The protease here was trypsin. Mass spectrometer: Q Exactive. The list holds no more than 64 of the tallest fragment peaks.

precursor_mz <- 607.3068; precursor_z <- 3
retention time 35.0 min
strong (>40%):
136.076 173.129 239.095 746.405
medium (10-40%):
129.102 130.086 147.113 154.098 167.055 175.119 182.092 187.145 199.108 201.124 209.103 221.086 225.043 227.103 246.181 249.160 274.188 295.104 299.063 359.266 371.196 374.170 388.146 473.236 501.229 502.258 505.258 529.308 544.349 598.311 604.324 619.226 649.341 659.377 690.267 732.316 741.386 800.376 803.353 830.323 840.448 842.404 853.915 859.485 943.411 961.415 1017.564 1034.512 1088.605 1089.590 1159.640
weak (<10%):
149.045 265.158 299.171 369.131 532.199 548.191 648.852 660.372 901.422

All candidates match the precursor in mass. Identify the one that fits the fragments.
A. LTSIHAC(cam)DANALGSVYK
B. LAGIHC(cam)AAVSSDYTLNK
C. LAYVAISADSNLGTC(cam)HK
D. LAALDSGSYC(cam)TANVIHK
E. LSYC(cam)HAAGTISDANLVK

LSYC(cam)HAAGTISDANLVK, choice E. b and y ions matched in the spectrum: 2 for A, 2 for B, 2 for C, 2 for D and 16 for E.

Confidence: very high
Assigned peaks:
  147.113 y1 +K
  246.181 y2 +V
  359.266 y3 +L
  544.349 y5 +AN
  659.377 y6 +D
  746.405 y7 +S
  859.485 y8 +I
  1017.564 y10 +GT
  1088.605 y11 +A
  1159.640 y12 +A
  648.852 y13 2+ +H
  853.915 y16 2+ +SYC(cam)
  201.124 b2 +LS
  732.316 b6
  803.353 b7 +A
  961.415 b9 +GT
  129.102 y1-H2O
  130.086 y1-NH3
  943.411 b9-H2O
  173.129 a2
  209.103 internal HA
  299.171 internal ANL
  388.146 internal SDAN
  532.199 internal YC(cam)HA
  548.191 internal SYC(cam)H
  136.076 imm Y